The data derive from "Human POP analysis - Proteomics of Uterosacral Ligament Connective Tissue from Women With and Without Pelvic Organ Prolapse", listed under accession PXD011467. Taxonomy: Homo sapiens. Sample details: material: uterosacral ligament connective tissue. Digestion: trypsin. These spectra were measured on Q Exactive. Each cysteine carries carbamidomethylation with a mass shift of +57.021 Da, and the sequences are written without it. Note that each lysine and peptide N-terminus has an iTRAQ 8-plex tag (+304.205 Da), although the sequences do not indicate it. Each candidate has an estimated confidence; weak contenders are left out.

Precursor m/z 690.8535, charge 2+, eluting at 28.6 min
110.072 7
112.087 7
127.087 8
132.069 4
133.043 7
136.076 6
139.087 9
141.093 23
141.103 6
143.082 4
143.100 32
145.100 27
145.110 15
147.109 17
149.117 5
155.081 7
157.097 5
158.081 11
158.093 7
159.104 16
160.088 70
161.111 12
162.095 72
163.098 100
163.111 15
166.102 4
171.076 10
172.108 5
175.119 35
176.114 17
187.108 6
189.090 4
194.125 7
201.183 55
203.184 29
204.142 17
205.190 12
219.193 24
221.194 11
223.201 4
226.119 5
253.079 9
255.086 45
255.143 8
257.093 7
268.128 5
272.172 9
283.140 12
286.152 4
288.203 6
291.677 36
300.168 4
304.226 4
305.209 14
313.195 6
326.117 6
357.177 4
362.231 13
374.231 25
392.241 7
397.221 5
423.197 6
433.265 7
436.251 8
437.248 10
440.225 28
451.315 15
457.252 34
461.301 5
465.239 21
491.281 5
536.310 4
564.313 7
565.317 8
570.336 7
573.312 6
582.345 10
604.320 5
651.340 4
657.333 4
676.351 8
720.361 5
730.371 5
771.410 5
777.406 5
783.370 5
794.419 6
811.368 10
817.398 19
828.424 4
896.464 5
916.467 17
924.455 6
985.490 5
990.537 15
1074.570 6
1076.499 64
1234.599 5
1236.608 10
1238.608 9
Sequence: CVSCLPGQR
Confidence: almost certain
Elemental formula: C49[13C]7H97N18[15N]O17S2 | Calculated monoisotopic mass: 1379.6956 Da | Precursor mass error: -2.3 ppm | Matched intensity: 17% | Taxon: Homo sapiens | Precursor neutral mass: 1379.692 Da | Order not fixed by the main ion series: P6-Q8
Labelled peaks:
* 175.119 = y1
* 457.252 = y4
* 570.336 = y5
* 730.371 = y6
* 817.398 = y7
* 916.467 = y8
* 465.239 = b1
* 564.313 = b2
* 651.340 = b3
* 811.368 = b4
* 924.455 = b5
* 158.093 = y1-NH3
* 286.152 = y2-NH3
* 440.225 = y4-NH3
* 357.177 = y6-NH3++
* 437.248 = a1
* 536.310 = a2
* 896.464 = a5
* 112.087 = Imm-R-NH3
* 133.043 = Imm-C(cam)